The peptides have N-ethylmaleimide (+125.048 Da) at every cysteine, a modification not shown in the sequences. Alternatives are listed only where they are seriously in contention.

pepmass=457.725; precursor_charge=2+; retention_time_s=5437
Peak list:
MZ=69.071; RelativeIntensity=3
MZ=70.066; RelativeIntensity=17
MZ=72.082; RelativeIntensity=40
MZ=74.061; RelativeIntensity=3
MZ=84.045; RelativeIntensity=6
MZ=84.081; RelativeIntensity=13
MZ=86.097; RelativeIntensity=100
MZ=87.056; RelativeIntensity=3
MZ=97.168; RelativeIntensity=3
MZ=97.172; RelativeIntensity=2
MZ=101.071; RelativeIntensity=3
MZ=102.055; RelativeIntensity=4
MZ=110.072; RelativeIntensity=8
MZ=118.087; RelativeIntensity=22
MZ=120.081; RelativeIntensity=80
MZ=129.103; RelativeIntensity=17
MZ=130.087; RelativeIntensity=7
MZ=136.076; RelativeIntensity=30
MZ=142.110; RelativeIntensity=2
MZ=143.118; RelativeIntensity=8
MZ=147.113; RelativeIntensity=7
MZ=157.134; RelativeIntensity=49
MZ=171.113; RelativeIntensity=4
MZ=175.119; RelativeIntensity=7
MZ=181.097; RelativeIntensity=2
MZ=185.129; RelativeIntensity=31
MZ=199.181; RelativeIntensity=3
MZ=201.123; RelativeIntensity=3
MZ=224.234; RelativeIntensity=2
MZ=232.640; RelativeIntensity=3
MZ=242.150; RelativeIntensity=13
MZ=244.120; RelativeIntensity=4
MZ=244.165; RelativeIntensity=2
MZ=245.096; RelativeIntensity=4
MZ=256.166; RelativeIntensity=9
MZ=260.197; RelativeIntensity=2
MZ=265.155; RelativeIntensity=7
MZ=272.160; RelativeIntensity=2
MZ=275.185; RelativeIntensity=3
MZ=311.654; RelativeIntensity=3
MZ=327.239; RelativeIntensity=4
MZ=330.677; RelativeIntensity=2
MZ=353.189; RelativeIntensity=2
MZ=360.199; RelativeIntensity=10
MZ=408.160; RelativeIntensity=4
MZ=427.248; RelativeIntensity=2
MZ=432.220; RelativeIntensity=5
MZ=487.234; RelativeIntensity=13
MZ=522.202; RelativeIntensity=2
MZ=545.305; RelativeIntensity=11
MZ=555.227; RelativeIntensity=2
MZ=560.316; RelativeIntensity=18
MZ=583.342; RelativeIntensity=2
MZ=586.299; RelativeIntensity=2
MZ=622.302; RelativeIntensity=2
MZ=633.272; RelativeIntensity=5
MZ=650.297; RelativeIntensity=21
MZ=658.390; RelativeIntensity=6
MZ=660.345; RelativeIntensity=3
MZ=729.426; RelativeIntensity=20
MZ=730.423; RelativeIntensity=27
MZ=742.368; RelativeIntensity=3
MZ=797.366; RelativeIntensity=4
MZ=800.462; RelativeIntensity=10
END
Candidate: KNPM(+15.99)YFV, 90%
Explained intensity: 38% | Cleavages seen: 3 of 6 | Neutral mass: 913.435 Da
Peak labels: 70.066 = Imm-P, 72.082 = Imm-V, 84.081 = Imm-K-NH3, 87.056 = Imm-N, 118.087 = y1, 120.081 = Imm-F, 136.076 = Imm-Y, 244.120 = b4 2+, 265.155 = y2, 408.160 = int(PM(+15.99)Y), 487.234 = b4, 522.202 = int(NPM(+15.99)Y), 555.227 = int(PM(+15.99)YF), 586.299 = b5-CH4SO, 622.302 = a5, 633.272 = b5-NH3, 650.297 = b5, 797.366 = b6
Further peaks fit a co-eluting peptide: IAALLQER/2 at m/z 457.28, with 175.119 = y1, 185.129 = b2, 256.166 = b3, 432.220 = y3, 545.305 = y4, 658.390 = y5, 729.426 = y6, 800.462 = y7

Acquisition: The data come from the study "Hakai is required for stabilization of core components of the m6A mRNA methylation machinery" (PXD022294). Source organism: Drosophila melanogaster. Digestion: trypsin. Run on Q Exactive Plus, fragmented with HCD.